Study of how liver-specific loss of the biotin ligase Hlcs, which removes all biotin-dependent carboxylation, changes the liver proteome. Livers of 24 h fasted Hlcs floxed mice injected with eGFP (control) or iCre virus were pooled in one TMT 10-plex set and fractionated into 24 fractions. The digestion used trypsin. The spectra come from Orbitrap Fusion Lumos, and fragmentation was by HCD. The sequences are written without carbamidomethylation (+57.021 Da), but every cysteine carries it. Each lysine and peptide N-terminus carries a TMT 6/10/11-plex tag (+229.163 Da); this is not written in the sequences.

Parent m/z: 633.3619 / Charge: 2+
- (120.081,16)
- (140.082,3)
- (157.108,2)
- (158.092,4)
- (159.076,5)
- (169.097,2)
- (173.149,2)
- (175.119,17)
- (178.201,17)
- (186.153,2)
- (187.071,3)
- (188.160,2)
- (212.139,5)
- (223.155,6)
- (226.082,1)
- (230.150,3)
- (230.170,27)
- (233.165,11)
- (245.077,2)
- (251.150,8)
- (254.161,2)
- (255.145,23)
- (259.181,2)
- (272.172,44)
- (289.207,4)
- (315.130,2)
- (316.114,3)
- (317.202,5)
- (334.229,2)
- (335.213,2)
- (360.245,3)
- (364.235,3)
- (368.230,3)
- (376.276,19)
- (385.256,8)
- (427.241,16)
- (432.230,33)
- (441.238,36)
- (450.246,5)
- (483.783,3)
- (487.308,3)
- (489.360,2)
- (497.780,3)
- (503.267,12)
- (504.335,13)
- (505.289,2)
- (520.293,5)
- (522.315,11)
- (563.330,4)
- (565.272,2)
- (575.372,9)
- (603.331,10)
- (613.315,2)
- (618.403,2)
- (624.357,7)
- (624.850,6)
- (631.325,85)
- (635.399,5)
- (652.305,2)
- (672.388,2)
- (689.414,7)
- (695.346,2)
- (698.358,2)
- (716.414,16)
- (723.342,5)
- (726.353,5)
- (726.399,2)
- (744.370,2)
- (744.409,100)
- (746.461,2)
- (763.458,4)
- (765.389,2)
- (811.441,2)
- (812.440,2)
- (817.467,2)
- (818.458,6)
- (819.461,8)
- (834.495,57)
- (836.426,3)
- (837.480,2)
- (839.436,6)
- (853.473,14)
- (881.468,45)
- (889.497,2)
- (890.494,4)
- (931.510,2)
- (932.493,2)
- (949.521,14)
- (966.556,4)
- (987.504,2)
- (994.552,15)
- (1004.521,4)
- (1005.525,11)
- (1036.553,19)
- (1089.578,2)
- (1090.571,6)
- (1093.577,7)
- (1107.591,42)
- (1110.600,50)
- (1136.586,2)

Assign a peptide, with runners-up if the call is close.
SDAQIHIPR
Est. probability: 99%
Other possibilities: none

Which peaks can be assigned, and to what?
744.41 b5, 631.33 b4, 834.50 y7, 881.47 b6, 272.17 y2, 441.24 b6 2+, 432.23 b2, 230.17 whole tag, 255.15 y2-NH3, 175.12 y1, 716.41 a5, 994.55 b7, 853.47 a6, 949.52 y8, 503.27 b3, 522.32 y4, 603.33 a4, 251.15 int IH, 385.26 y3, 624.36 p-H2O 2+, 223.16 int IH-CO, 624.85 p-NH3 2+, 317.20 b1, 635.40 y5, 450.25 int AQIH, 159.08 int DA-CO, 763.46 y6, 966.56 a7, 158.09 y1-NH3, 289.21 a1, 368.23 y3-NH3, 497.78 b7 2+, 187.07 int DA, 364.24 int IHI, 726.40 b5-H2O, 315.13 int DAQ, 157.11 y1-H2O, 932.49 y8-NH3, 254.16 y2-H2O, 817.47 y7-NH3, 505.29 y4-NH3, 931.51 y8-H2O, 613.32 b4-H2O

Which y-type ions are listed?
y1, y2, y3, y4, y5, y6, y7 and y8.

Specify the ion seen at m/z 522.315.
The annotation at m/z 522.315 is y4, which stands for the last 4 residues (HIPR), charge 1+.

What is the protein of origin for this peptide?
Alpha-1-antitrypsin 1-4 (Serpina1d, Q00897), residues 300 to 308.

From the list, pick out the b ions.
b1, b2, b3, b4, b5, b6 and b7.